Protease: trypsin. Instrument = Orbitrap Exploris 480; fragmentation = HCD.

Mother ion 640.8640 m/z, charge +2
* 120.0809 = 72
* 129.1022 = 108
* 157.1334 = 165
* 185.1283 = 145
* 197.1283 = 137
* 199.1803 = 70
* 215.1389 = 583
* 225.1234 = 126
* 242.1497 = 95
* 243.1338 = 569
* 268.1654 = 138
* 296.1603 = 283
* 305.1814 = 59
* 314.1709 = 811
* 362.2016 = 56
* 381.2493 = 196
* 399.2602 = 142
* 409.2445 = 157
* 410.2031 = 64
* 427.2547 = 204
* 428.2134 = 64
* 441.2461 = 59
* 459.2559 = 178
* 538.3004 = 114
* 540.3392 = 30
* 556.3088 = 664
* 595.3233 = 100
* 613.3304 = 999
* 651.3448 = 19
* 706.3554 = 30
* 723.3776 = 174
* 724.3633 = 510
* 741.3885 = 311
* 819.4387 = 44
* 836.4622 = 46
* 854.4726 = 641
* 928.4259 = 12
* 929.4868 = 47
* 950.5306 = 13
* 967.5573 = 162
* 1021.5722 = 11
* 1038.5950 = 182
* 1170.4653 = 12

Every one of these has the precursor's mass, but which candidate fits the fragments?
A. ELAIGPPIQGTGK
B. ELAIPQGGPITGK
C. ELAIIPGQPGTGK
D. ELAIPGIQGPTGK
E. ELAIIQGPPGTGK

Best fit: E
Matched fragment ions of the b and y series: 8 for A, 7 for B, 11 for C, 8 for D and 13 for E.

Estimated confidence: confident
Peak identities: y1-H2O = 129.1022 | internal-LA-CO = 157.1334 | internal-LA = 185.1283 | a2 = 215.1389 | b2-H2O = 225.1234 | internal-IQ = 242.1497 | b2 = 243.1338 | b3-H2O = 296.1603 | y3 = 305.1814 | b3 = 314.1709 | y4 = 362.2016 | a4 = 399.2602 | b4-H2O = 409.2445 | internal-PPGTG = 410.2031 | b4 = 427.2547 | y5-H2O = 441.2461 | y5 = 459.2559 | y6-H2O = 538.3004 | b5 = 540.3392 | y6 = 556.3088 | y7-H2O = 595.3233 | y7 = 613.3304 | y8-H2O = 723.3776 | y8-NH3 = 724.3633 | y8 = 741.3885 | y9-H2O = 836.4622 | y9 = 854.4726 | y10-NH3 = 950.5306 | y10 = 967.5573 | y11-NH3 = 1021.5722 | y11 = 1038.5950